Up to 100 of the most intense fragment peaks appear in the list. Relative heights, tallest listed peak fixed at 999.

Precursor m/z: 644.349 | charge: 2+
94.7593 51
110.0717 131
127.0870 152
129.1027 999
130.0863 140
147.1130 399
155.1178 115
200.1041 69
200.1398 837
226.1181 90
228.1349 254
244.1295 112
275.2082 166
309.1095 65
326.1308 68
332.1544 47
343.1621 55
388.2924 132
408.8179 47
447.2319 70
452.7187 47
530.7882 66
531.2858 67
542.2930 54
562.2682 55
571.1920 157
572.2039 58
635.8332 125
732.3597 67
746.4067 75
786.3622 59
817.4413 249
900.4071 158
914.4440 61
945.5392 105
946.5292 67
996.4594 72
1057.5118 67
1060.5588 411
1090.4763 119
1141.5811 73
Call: NIDKAENDLKK
Probability correct: 99%
Theoretical neutral mass: 1286.6830 Da | Explained intensity: 74% | Bond coverage: 7 of 10 | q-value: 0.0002 | Protein: Rhoptry-associated leucine zipper-like protein 1 (PF3D7_0722200, Q8IBN1) | Position in protein: 610-620 | Measured neutral mass: 1286.683 Da | Order not shown by the fragments: N1-I2, E6-D8
Labelled peaks: 129.1027 = y1-H2O, 130.0863 = y1-NH3, 147.1130 = y1, 200.1398 = a2, 228.1349 = b2, 244.1295 = internal DK, 275.2082 = y2, 326.1308 = b3-NH3, 343.1621 = b3, 388.2924 = y3, 530.7882 = y9++, 531.2858 = y9++ isotope, 542.2930 = b5, 635.8332 = precursor-NH3++, 746.4067 = y6, 817.4413 = y7, 900.4071 = b8, 945.5392 = y8, 996.4594 = b9-NH3, 1060.5588 = y9, 1141.5811 = b10

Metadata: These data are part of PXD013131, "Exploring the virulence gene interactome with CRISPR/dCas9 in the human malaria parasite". Sampled organism(s): Plasmodium falciparum 3D7. Sample conditions: strain: 3D7. Digestion protease: trypsin. Instrument: Q Exactive HF-X, HCD.